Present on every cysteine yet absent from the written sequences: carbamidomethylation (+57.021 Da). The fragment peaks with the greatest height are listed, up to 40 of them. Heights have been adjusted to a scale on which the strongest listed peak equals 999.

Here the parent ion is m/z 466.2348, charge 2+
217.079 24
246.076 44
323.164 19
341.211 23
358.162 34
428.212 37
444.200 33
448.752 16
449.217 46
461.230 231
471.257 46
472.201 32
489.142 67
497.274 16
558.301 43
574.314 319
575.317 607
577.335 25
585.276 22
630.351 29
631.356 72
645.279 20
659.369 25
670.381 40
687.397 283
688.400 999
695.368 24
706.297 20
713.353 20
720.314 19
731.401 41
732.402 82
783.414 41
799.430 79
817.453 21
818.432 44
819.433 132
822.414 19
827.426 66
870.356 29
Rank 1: DELLNEAK, fairly confident
Modifications: none
Elemental formula: C39H66N10O16
Monoisotopic mass: 930.4658 Da
Error: -11.6 ppm
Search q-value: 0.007
Source protein: 5-methyltetrahydropteroyltriglutamate--homocysteine S-methyltransferase (PDIGIT_LOCUS11456, A0A9W4XNT2)
Protein positions: 33-40
Interpreted peaks:
217.079 24 a(2)
246.076 44 ?
323.164 19 ?
341.211 23 ?
358.162 34 b(3)
428.212 37 int LNEA
444.200 33 y(4)-NH3
448.752 16 ?
449.217 46 ?
461.230 231 y(4)
471.257 46 ?
472.201 32 ?
489.142 67 ?
497.274 16 ?
558.301 43 ?
574.314 319 y(5)
575.317 607 ?
577.335 25 ?
585.276 22 ?
630.351 29 ?
631.356 72 ?
645.279 20 ?
659.369 25 ?
670.381 40 y(6)-NH3
687.397 283 y(6)
688.400 999 ?
695.368 24 ?
706.297 20 ?
713.353 20 ?
720.314 19 ?
731.401 41 ?
732.402 82 ?
783.414 41 ?
799.430 79 y(7)-NH3
817.453 21 ?
818.432 44 ?
819.433 132 ?
822.414 19 ?
827.426 66 ?
870.356 29 ?

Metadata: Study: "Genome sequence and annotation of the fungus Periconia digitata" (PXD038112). The sample under study is from Periconia digitata. Sample conditions: strain: Y3 (CNCM I-4278); material: mycelium. Proteins were subjected to digestion with trypsin. Mass spectrometer used: timsTOF Pro.